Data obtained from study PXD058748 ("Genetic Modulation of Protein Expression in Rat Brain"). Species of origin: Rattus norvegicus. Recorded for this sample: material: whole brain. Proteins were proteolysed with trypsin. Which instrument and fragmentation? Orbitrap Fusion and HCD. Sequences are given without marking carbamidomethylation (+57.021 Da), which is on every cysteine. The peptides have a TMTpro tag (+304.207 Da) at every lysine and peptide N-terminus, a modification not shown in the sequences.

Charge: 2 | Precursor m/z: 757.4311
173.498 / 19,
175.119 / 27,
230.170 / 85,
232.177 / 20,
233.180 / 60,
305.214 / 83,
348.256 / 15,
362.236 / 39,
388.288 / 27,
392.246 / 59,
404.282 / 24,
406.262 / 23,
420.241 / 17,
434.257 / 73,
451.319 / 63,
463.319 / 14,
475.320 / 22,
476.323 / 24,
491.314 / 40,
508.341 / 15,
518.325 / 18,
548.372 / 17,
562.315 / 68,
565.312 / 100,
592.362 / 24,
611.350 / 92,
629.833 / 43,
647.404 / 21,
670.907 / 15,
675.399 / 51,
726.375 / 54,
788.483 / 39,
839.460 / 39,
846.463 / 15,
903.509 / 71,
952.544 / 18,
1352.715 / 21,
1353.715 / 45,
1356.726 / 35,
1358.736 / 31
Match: EQLLDCK (0.99)
Modified residues: only the fixed ones | Formula: C53[13C]14H114N12[15N]4O20S | Theoretical neutral mass: 1512.8467 Da | Precursor mass error: +0.6 ppm | Intensity explained: 44% | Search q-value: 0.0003 | Neutral mass: 1512.848 Da | Residues whose order the peaks leave open: none
Fragment assignments:
- 451.319: y1
- 611.350: y2
- 726.375: y3
- 839.460: y4
- 952.544: y5
- 434.257: b1
- 562.315: b2
- 675.399: b3
- 788.483: b4
- 903.509: b5
- 406.262: a1
- 647.404: a3
- 305.214: whole tag